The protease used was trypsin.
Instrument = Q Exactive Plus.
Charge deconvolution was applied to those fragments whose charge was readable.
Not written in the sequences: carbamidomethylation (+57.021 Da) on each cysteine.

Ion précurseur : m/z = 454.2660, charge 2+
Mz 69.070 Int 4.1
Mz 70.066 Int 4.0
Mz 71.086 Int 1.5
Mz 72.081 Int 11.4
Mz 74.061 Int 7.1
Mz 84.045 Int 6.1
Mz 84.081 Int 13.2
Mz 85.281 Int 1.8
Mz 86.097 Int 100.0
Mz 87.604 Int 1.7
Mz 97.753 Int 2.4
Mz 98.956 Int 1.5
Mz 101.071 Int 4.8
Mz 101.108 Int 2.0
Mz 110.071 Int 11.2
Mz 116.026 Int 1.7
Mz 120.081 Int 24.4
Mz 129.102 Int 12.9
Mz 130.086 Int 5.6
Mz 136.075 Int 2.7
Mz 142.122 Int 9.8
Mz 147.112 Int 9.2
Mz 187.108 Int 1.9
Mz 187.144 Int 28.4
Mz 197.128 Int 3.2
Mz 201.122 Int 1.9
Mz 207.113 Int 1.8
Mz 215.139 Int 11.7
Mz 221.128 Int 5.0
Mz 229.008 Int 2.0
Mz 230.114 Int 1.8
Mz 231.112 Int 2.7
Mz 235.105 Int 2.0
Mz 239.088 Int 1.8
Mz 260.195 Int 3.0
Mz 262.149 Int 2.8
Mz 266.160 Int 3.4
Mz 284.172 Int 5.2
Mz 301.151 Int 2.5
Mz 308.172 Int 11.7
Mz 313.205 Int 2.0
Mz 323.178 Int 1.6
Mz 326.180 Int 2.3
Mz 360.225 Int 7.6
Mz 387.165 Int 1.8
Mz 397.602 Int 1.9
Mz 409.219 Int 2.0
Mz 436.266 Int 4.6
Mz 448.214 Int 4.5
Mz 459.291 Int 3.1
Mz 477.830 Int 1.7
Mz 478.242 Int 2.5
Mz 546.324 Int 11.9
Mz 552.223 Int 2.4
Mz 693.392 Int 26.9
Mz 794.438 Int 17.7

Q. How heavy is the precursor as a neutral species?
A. 906.517 Da, the result of (m/z minus 1.00728) times 2.

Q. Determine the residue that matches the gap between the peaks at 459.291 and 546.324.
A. The gap comes to 87.033. The residue that fits is serine (S), residue mass 87.032.

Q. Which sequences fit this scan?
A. ITFSVNVK - 0.99

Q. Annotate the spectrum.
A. imm(L/I) 86.097; a2 187.144; y6 693.392; imm(F) 120.081; y7 794.438; imm(K-NH3) 84.081; y1-H2O 129.102; y5 546.324; b2 215.139; imm(V) 72.081; y1 147.112; y3 360.225; imm(T) 74.061; y1-NH3 130.086; b2-H2O 197.128; y4 459.291; int SVN 301.151; imm(K) 101.108; int FS 235.105; int SV 187.108; int FS-CO 207.113

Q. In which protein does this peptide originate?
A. Beta-glucosidase (SAMN05444388_104196, A0A1M5MJ83), residues 640 to 647.

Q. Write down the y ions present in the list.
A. y1, y3, y4, y5, y6 and y7.

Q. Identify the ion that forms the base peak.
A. m/z 86.097 corresponds to imm(L/I), i.e. the immonium ion of leucine or isoleucine.